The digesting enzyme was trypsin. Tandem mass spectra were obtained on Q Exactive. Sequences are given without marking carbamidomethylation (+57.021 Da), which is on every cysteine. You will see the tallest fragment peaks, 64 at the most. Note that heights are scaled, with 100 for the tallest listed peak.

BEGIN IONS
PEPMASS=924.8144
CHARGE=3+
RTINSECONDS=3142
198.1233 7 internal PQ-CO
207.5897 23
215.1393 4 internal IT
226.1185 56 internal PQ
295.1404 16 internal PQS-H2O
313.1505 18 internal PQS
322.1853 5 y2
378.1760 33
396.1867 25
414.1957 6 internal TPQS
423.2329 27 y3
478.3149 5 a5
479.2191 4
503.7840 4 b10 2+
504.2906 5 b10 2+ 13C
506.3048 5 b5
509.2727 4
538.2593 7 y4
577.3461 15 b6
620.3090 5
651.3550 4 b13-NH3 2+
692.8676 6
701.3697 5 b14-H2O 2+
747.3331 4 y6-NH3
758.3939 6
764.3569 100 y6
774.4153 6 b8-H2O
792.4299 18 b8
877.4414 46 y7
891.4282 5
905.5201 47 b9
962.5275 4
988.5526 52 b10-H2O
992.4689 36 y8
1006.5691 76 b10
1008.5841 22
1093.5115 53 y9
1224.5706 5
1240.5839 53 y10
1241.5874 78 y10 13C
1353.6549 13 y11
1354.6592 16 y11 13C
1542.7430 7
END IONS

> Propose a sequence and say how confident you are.
ALLAHASQITPQSTLFTDLPEDTFR
Assignment confidence: 99%

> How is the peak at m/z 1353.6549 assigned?
m/z 1353.6549, ion y11, the last 11 residues (LFTDLPEDTFR), charge 1+.